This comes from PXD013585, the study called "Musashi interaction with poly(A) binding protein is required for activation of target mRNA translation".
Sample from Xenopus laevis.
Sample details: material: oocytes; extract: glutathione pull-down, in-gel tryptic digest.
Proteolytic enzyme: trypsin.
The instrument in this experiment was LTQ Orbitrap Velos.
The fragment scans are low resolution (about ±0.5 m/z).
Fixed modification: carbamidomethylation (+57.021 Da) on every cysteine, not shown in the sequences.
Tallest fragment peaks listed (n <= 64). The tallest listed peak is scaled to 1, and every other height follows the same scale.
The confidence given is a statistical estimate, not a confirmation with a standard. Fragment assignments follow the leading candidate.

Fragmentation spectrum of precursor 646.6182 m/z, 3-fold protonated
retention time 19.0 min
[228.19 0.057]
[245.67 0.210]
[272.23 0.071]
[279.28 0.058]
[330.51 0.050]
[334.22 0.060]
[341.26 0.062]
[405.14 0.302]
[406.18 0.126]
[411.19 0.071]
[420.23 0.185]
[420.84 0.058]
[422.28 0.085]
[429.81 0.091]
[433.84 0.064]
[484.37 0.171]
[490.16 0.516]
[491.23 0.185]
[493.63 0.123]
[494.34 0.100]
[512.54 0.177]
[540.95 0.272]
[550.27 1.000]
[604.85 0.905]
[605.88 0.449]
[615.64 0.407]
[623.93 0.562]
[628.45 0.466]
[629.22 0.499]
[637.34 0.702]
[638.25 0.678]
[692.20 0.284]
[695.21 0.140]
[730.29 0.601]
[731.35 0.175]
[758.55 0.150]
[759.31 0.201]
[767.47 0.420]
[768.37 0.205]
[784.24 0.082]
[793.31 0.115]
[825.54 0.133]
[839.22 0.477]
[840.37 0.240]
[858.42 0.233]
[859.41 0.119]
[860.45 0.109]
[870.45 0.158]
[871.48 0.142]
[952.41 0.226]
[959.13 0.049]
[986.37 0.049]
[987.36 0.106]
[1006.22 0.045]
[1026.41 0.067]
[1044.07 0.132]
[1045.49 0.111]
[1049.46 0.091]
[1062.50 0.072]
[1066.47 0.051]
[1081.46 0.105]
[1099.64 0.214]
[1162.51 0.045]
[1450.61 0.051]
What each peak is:
m/z 839.22: y7
m/z 420.23: y7++
m/z 952.41: y8
m/z 540.95: y9++
m/z 604.85: y10++
m/z 767.47: y13++
m/z 405.14: b4
m/z 730.29: b7
m/z 858.42: b8
m/z 429.81: b8++
m/z 986.37: b9
m/z 493.63: b9++
m/z 1099.64: b10
m/z 550.27: b10++
m/z 615.64: b11++
m/z 1062.50: y9-H2O
m/z 758.55: y13-H2O++
m/z 272.23: b3-H2O
m/z 420.84: b8-H2O++
m/z 1081.46: b10-H2O
m/z 731.35: b7 M+1
m/z 859.41: b8 M+1
Rank 1: AM(+15.99)ADPEVQQIMSDPAM(+31.99)R (speculative, 30%) / AM(+15.99)ADPEVQQIM(+31.99)SDPAMR (speculative, 5%)
The site of the modification is ambiguous.